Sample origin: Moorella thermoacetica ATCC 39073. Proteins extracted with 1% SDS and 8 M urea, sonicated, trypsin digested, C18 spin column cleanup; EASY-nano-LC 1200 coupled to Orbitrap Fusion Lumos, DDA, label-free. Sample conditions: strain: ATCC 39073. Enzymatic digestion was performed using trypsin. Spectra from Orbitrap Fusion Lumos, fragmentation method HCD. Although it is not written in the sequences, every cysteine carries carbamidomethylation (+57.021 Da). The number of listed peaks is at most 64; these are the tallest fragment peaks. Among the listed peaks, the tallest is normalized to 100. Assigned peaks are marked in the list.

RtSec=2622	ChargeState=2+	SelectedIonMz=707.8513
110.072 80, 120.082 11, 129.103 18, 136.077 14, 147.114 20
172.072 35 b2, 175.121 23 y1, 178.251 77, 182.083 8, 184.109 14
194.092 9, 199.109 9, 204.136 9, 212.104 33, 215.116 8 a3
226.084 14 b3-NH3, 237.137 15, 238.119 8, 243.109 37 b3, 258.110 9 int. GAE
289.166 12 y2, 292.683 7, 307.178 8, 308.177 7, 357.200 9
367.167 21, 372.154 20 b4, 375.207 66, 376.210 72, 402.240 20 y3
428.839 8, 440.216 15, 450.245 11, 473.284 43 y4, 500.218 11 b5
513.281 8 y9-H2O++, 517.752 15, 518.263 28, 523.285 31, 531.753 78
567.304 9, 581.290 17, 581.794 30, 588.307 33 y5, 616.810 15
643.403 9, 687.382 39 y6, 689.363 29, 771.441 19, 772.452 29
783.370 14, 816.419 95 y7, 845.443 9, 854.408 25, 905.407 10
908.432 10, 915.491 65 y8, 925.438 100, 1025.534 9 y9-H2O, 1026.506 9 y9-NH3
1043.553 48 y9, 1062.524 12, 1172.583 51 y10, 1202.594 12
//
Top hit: NGAEQVEVDALNR - secure, 99%
Molecular formula: C57H95N19O23
Explained intensity: 36%
Residues the ladder does not order: N1-G2